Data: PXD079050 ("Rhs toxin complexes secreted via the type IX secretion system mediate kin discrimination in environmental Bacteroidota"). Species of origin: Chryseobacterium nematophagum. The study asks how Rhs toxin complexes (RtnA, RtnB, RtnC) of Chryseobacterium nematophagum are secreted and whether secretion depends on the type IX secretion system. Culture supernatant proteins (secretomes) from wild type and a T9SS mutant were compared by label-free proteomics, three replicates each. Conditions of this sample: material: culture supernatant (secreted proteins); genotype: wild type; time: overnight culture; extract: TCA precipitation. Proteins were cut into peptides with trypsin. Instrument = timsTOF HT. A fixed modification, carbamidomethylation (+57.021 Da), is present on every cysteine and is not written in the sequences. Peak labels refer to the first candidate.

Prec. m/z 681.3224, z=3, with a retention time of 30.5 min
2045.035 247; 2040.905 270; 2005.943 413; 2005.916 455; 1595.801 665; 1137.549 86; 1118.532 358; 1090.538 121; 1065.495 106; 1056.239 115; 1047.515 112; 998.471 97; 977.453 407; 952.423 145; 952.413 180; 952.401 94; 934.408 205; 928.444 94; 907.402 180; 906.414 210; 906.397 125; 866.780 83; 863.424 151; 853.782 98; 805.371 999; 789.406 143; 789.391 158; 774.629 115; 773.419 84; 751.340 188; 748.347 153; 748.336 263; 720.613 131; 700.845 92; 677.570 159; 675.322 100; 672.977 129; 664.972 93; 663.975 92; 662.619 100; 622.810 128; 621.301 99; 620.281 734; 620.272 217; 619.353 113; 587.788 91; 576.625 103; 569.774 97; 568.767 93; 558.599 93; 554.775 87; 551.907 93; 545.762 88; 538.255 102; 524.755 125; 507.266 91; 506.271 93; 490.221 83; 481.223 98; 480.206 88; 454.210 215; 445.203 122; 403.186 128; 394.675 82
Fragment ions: 394.675 -> y7-NH3^2, 403.186 -> y7^2, 445.203 -> y8-NH3^2, 506.271 -> int PVHTA, 545.762 -> y10^2, 568.767 -> b11^2, 619.353 -> int PVHTAI, 620.281 -> y5, 622.810 -> y12-H2O^2, 675.322 -> parent-H2O^3, 748.336 -> y6, 789.391 -> y15-H2O^2, 805.371 -> y7, 906.414 -> y8, 928.444 -> y17^2, 934.408 -> b18^2, 952.423 -> b9, 977.453 -> y9, 1065.495 -> b10, 1090.538 -> y10, 1118.532 -> b11-H2O, 1595.801 -> y15
Match: EGMEPVHTAIATGQGCEVR [0.99]
Mods: only the fixed ones
Formula: C83H136N26O30S2
Monoisotopic mass: 2040.9357 Da
Precursor mass error: +4.7 ppm
Cleavages seen: 9 of 18
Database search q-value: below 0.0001
Protein's organism: Chryseobacterium nematophagum
Neutral mass: 2040.945 Da
Stretches of unproven order: E1-G2, M3-E4, P5-A9, G15-V18